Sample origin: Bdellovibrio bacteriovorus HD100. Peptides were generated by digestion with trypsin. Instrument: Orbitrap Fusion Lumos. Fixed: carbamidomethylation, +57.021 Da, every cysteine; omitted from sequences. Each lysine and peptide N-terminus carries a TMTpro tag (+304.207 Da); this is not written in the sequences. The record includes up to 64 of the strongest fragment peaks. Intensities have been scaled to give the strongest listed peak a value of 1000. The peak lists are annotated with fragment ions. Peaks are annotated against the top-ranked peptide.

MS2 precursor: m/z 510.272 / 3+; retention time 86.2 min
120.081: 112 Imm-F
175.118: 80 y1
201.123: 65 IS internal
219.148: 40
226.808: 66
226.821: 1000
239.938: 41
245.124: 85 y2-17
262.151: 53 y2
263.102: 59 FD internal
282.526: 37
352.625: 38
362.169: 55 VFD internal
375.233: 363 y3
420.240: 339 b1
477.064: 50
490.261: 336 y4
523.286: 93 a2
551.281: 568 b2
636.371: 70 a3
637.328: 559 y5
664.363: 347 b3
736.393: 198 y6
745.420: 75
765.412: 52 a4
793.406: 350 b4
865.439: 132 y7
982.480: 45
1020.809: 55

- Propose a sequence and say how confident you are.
  1. DMLEVFDISR, confident, 99%

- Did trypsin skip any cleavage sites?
  Count: 0.

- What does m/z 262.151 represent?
  At m/z 262.151 the ion is y2, which denotes the last 2 residues (SR), charge 1+.

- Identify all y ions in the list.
  y1, y2, y3, y4, y5, y6 and y7.

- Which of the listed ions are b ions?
  b1, b2, b3 and b4.